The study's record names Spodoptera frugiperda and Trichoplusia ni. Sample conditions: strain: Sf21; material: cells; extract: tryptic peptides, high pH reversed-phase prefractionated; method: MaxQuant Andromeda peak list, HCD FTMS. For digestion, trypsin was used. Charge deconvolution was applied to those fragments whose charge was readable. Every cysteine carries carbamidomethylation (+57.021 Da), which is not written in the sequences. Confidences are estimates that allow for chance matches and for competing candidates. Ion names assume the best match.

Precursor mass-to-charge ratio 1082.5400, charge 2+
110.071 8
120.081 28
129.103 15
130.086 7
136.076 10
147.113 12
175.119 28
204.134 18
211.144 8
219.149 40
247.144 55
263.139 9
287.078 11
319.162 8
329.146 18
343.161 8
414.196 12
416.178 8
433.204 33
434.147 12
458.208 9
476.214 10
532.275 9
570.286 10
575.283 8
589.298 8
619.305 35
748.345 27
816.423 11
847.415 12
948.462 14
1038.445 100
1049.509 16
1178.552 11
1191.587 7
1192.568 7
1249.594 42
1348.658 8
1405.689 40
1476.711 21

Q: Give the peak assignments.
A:
y(1)	147.113
y(2)	204.134
y(3)	319.162
y(4)	433.204
y(5)	532.275
y(6)	619.305
y(7)	748.345
y(8)	847.415
y(9)	948.462
y(10)	1049.509
y(11)	1178.552
y(12)	1249.594
y(13)	1348.658
y(14)	1405.689
y(15)	1476.711
b(2)	247.144
b(6)	575.283
b(9)	816.423
y(1)-H2O	129.103
y(1)-NH3	130.086
y(4)-NH3	416.178
a(2)	219.149
internal-VND	329.146
internal-GGDL	343.161
imm F	120.081

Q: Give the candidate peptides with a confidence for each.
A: VFVGGDLAGVAETTVESVNDGK
How sure: 99%

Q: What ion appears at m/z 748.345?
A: m/z 748.345: y(7), the last 7 residues (ESVNDGK), charge 1+.

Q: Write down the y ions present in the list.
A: y1, y2, y3, y4, y5, y6, y7, y8, y9, y10, y11, y12, y13, y14 and y15.